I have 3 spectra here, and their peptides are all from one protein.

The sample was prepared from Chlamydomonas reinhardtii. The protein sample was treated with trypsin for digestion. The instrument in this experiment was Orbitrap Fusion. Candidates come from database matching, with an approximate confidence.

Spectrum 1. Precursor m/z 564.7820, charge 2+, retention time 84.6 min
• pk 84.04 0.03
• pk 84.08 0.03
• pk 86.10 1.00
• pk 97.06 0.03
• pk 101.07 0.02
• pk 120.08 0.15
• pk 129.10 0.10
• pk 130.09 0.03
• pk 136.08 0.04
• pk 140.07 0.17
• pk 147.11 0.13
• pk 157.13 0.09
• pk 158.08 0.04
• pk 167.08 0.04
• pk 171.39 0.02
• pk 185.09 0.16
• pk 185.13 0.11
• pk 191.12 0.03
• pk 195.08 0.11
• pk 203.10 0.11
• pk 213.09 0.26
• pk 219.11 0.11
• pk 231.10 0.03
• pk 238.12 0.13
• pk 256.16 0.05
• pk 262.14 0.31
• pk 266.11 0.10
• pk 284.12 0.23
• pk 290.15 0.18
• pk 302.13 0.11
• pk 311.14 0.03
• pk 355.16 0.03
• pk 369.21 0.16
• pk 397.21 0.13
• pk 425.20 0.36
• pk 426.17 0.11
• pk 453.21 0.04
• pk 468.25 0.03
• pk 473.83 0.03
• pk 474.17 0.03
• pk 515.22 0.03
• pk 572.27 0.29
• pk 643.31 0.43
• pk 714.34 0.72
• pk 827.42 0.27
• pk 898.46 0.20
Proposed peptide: ETALAAFYDK (confidence 99%)
Annotation:
84.04 E-H2O immonium
84.08 K-NH3 immonium
86.10 L/I immonium
120.08 F immonium
129.10 y1-H2O
130.09 y1-NH3
136.08 Y immonium
147.11 y1
157.13 internal AL-CO
185.13 internal AL
191.12 internal AF-CO
203.10 a2
213.09 b2-H2O
219.11 internal AF
231.10 b2
256.16 internal ALA
262.14 y2
284.12 b3-H2O
290.15 internal AAF
302.13 b3
311.14 internal FY
397.21 b4-H2O
425.20 y3
426.17 internal FYD
453.21 internal AAFY
468.25 b5-H2O
572.27 y4
643.31 y5
714.34 y6
827.42 y7
898.46 y8

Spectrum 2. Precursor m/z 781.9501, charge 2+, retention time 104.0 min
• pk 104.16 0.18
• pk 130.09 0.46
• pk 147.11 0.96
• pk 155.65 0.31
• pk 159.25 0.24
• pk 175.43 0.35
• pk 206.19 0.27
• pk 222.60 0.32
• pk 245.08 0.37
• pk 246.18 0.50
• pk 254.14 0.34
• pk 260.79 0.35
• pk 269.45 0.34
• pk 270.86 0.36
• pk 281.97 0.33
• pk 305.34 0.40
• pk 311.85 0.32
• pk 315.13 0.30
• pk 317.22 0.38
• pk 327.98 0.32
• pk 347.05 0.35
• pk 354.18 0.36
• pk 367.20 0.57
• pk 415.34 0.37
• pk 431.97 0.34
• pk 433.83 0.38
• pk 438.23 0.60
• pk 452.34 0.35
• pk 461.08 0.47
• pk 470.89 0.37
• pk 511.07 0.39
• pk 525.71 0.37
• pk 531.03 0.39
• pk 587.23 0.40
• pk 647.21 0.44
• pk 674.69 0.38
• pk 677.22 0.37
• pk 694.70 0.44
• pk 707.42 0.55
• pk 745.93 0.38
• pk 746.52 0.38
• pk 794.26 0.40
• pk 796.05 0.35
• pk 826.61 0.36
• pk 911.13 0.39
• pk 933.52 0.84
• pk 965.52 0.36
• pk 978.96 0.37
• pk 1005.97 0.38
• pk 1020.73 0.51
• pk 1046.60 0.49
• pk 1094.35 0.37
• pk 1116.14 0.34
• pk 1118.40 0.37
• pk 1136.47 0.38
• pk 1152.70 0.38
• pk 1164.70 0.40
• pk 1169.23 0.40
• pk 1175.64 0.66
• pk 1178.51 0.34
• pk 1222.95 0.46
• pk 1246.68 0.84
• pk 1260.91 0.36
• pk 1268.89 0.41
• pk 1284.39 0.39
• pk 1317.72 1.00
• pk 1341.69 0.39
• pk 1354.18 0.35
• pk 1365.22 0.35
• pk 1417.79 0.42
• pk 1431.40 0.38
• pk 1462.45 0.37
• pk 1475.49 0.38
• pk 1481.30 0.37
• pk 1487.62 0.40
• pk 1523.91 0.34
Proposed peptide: [Gln->pyro-Glu]-QLAAALRPELEAAVK (confidence 99%)
Annotation:
130.09 y1-NH3
147.11 y1
246.18 y2
317.22 y3
367.20 b4
438.23 b5
707.42 b7
933.52 b9
1046.60 b10
1175.64 b11
1246.68 b12
1317.72 b13

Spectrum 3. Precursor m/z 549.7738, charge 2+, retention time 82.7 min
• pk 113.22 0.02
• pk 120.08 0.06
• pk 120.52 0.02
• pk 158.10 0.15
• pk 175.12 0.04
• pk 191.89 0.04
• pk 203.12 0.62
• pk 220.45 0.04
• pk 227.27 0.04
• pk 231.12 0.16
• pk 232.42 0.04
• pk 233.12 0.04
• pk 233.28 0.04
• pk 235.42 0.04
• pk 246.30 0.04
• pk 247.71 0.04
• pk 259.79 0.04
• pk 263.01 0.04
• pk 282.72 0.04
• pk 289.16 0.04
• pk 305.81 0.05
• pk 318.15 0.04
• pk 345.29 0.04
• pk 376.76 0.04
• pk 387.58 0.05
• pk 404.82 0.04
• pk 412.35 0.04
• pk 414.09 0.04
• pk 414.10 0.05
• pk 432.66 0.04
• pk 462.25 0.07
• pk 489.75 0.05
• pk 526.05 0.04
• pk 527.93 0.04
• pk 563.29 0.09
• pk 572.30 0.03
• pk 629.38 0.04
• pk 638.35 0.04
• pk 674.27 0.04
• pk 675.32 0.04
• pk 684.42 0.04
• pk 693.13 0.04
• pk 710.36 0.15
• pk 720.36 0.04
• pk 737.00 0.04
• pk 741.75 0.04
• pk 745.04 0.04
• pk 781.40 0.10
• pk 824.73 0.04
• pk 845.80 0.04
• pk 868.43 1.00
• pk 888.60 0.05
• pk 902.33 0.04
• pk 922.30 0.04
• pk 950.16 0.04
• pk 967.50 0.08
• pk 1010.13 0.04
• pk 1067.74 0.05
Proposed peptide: MVSAFTTWR (confidence 99%)
Annotation:
120.08 F immonium
175.12 y1
203.12 a2
231.12 b2
318.15 b3
462.25 y3
563.29 y4
710.36 y5
781.40 y6
868.43 y7
967.50 y8

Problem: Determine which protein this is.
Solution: Uncharacterized protein (CHLRE_04g213250v5, A0A2K3DTW7).

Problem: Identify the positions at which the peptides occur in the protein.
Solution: QLAAALRPELEAAVK (174-188), ETALAAFYDK (259-268), MVSAFTTWR (288-296).

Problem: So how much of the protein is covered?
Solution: They cover 10% of the protein, 34 of its 332 residues.